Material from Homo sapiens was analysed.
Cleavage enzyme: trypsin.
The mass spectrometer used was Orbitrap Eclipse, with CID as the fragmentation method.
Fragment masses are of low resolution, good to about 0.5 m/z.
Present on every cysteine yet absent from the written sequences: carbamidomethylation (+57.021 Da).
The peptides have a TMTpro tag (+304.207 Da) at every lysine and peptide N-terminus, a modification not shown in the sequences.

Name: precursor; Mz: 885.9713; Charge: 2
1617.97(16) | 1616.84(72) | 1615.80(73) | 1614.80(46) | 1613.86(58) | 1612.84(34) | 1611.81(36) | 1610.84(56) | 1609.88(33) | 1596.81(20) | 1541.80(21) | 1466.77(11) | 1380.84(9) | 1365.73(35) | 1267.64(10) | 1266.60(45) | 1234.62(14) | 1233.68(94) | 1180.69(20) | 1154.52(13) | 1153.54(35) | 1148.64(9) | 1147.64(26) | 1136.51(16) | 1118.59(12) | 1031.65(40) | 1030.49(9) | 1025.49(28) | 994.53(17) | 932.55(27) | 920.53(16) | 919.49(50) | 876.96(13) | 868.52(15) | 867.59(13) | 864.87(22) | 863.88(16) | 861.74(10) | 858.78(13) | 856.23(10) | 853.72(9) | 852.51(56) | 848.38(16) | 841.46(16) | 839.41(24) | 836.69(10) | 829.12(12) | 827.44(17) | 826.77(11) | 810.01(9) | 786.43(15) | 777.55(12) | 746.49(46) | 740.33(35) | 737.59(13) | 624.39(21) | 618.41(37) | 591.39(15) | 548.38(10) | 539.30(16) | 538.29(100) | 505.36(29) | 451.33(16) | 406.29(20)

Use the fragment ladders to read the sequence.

Precursor m/z 885.9713, charge 2+, neutral mass 1769.928 Da.

Reading the y ions from the C-terminus, with water plus a proton (19.018) as the start:
y(n) 538.29: +519.27 = possibly K(+304.21) + S
y(n) 740.33: +202.04 = possibly A + M, or D + S, or T + T
y(n) 839.41: +99.08 = V
y(n) 1025.49: +186.08 = W
y(n) 1153.54: +128.05 = Q
y(n) 1266.60: +113.06 = L/I
y(n) 1365.73: +99.13 = V
From the last y ion to the intact peptide (MH+): 405.21 = T with the terminal +304.21

b ladder, read from the N-terminal end, beginning with a proton (1.007):
b1 406.29: +405.28 = T with the terminal +304.21
b2 505.36: +99.07 = V
b3 618.41: +113.05 = L/I
b4 746.49: +128.08 = Q
b5 932.55: +186.06 = W
b6 1031.65: +99.10 = V
b7 1118.59: +86.94 = S
b8 1233.68: +115.09 = D
b9 1380.84: +147.16 = F
b11 1596.81: +215.97 = possibly D + T, or E + S
Difference between MH+ less water and the last b ion: 156.11 = R

So far the sequence reads TVLQWVSDF(215.97 Da)R, with masses in place of the unread parts. Each L may be isoleucine.

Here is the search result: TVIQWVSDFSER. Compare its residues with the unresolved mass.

215.97: SE, 216.075 by calculation
Total: 1769.927 Da calculated, 1769.928 Da from the precursor.

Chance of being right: 99%
Matched peaks: 538.29 (y4+), 1233.68 (b8+), 746.49 (b4+), 1266.60 (y10+), 1031.65 (b6+), 618.41 (b3+), 1153.54 (y9+), 740.33 (y6+), 1365.73 (y11+), 505.36 (b2+), 1025.49 (y8+), 932.55 (b5+), 839.41 (y7+), 1596.81 (b11+), 406.29 (b1+), 539.30 (y4+ isotope), 1136.51 (y9-NH3+), 1234.62 (b8+ isotope), 1154.52 (y9+ isotope), 876.96 (precursor-H2O++), 1118.59 (b7+), 1267.64 (y10+ isotope), 1380.84 (b9+)